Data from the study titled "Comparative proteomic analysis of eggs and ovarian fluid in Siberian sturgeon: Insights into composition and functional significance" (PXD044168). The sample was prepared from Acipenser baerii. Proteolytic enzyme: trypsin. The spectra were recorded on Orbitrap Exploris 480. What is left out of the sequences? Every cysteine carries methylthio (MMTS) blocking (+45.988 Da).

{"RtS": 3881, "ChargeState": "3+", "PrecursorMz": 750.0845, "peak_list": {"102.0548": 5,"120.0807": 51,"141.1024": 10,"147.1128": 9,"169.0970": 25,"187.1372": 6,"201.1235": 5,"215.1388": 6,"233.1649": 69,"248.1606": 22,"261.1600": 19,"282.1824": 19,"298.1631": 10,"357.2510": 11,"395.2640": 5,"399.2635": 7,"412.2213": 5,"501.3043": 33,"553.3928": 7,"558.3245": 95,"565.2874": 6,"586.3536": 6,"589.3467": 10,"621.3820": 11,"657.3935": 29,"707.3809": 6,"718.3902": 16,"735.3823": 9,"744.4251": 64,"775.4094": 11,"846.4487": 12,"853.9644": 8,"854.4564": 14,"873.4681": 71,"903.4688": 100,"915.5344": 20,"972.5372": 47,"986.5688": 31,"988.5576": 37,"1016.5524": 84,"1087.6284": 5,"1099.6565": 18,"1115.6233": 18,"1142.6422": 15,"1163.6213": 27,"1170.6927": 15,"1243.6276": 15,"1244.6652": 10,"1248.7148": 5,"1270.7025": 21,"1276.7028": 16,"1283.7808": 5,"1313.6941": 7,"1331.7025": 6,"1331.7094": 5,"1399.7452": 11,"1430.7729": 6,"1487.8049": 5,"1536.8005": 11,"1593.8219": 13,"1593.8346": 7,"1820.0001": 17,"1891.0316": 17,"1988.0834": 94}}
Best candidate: LFPAILGHEGAGIVESVGPGVTK
Probability: 99%
Also possible: n/a
Elemental formula: C103H166N26O30
Precursor mass error: +2.4 ppm
Share of listed intensity explained: 61%
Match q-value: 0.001
Order taken from the database: L1-F2, G10-A11, P19-V21
Peak annotations: 102.0548 immonium E, 120.0807 immonium F, 141.1024 int PA-CO, 147.1128 y1, 169.0970 int PA, 201.1235 int VT, 233.1649 a2, 248.1606 y2, 261.1600 b2, 282.1824 int PAI, 395.2640 int PAIL, 501.3043 y5, 558.3245 y6, 589.3467 int PAILGH, 657.3935 y7, 744.4251 y8, 853.9644 y18²⁺, 873.4681 y9, 972.5372 y10, 1142.6422 y12, 1163.6213 b12, 1248.7148 a13, 1270.7025 y14, 1276.7028 b13, 1399.7452 y15, 1536.8005 y16, 1593.8219 y17, 1820.0001 y19, 1891.0316 y20, 1988.0834 y21